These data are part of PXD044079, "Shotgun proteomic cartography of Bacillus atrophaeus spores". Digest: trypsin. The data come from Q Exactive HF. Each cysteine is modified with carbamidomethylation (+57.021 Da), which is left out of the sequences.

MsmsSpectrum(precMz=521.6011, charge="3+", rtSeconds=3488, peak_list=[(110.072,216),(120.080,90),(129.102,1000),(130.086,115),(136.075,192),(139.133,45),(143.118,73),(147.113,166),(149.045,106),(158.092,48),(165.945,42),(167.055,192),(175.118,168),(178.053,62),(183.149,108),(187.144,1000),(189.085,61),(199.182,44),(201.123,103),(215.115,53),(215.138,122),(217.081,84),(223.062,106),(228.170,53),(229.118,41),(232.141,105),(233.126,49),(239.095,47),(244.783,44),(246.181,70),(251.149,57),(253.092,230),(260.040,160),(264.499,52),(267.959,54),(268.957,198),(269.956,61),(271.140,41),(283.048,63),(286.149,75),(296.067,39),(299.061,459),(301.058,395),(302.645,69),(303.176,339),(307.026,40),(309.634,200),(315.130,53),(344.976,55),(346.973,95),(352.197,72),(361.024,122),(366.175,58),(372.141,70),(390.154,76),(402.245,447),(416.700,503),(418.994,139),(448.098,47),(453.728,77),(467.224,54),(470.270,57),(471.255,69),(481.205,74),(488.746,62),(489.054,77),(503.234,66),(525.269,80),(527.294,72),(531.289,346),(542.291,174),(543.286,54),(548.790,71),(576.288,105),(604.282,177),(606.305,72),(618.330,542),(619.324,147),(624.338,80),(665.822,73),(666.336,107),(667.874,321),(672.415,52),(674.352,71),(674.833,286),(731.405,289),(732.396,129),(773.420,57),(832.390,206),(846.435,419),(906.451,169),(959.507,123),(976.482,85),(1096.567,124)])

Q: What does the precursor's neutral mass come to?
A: From (m/z − 1.00728) × 3 we get 1561.781 Da.

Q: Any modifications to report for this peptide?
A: No reportable modification.

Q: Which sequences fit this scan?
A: TIHDHIDLSEVAGR
Assignment confidence: almost certain

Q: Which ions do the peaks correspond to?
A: 110.07 = imm. H, 158.09 = y1-NH3, 175.12 = y1, 187.14 = a2, 189.09 = SE-CO internal, 201.12 = LS internal, 215.12 = y2-NH3, 215.14 = b2, 217.08 = SE internal, 229.12 = ID internal, 232.14 = y2, 251.15 = IH internal, 253.09 = HD internal, 286.15 = y3-NH3, 302.65 = b5++, 303.18 = y3, 352.20 = b3, 366.18 = IHD internal, 390.15 = HDH internal, 402.25 = y4, 416.70 = b7++, 467.22 = b4, 471.26 = y9-H2O++, 481.21 = DHID internal, 503.23 = IHDH internal, 531.29 = y5, 548.79 = y10++, 576.29 = a5, 604.28 = b5, 606.31 = y11++, 665.82 = y12-H2O++, 666.34 = b12++, 674.83 = y12++, 731.41 = y7, 832.39 = b7, 846.44 = y8, 959.51 = y9, 1096.57 = y10

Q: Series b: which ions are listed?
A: b2, b3, b4, b5, b7 and b12.

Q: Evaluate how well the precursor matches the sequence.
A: We calculate m/z 521.6022, so the error is -2.2 ppm.

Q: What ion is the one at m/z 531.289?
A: The signal at m/z 531.289 corresponds to y5, namely the last 5 residues (EVAGR), charge 1+.

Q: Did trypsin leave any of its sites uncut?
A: None were missed.